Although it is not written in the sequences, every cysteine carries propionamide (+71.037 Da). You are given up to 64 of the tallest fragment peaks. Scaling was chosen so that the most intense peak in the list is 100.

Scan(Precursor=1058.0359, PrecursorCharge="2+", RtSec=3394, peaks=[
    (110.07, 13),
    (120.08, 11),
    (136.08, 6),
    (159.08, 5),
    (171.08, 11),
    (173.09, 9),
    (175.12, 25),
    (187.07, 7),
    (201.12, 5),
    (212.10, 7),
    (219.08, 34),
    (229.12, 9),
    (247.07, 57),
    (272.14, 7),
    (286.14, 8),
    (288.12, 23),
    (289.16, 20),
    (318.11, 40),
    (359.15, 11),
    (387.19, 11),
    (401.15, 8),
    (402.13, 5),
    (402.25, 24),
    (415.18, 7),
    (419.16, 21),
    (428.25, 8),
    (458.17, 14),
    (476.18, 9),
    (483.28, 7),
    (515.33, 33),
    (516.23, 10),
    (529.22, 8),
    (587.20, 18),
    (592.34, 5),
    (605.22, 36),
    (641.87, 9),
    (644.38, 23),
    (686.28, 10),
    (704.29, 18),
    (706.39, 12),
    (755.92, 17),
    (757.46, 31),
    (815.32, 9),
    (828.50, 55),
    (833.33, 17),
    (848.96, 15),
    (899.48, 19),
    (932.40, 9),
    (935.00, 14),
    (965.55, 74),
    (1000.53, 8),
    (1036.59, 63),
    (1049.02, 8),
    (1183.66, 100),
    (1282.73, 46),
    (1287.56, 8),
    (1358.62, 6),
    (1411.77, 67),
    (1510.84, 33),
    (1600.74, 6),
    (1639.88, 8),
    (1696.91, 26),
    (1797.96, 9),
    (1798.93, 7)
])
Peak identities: 175.12 y1 +R, 289.16 y2 +N, 402.25 y3 +I, 515.33 y4 +I, 644.38 y5 +E, 757.46 y6 +L, 828.50 y7 +A, 965.55 y8 +H, 1036.59 y9 +A, 1183.66 y10 +F, 1282.73 y11 +V, 641.87 y11++, 1411.77 y12 +E, 706.39 y12++, 1510.84 y13 +V, 755.92 y13++, 1639.88 y14 +E, 1696.91 y15 +G, 848.96 y15++, 1797.96 y16 +T, 899.48 y16++, 935.00 y17++ +A, 1000.53 y18++ +M, 247.07 b2 +DM, 318.11 b3 +A, 419.16 b4 +T, 476.18 b5 +G, 605.22 b6 +E, 704.29 b7 +V, 833.33 b8 +E, 932.40 b9 +V, 1287.56 b12 +FAH, 1358.62 b13 +A, 1600.74 b15 +LE, 272.14 y2-NH3, 401.15 b4-H2O, 458.17 b5-H2O, 686.28 b7-H2O, 815.32 b8-H2O, 219.08 a2, 1049.02 precursor-H2O++, 159.08 int(TG), 173.09 int(AT), 187.07 int(GE), 201.12 int(EV-CO), 229.12 int(EV), 286.14 int(GEV), 288.12 int(TGE), 359.15 int(ATGE), 387.19 int(TGEV), 415.18 int(GEVE), 110.07 immonium H, 120.08 immonium F
Interpretation: DMATGEVEVFAHALEIINR, probability 99%
PTMs: none; Molecular formula: C92H147N25O30S; Calculated mass: 2114.0466 Da; Error: +5.0 ppm; Measured neutral mass: 2114.057 Da

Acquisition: Enzyme used for proteolysis: trypsin. Instrument used: Q Exactive.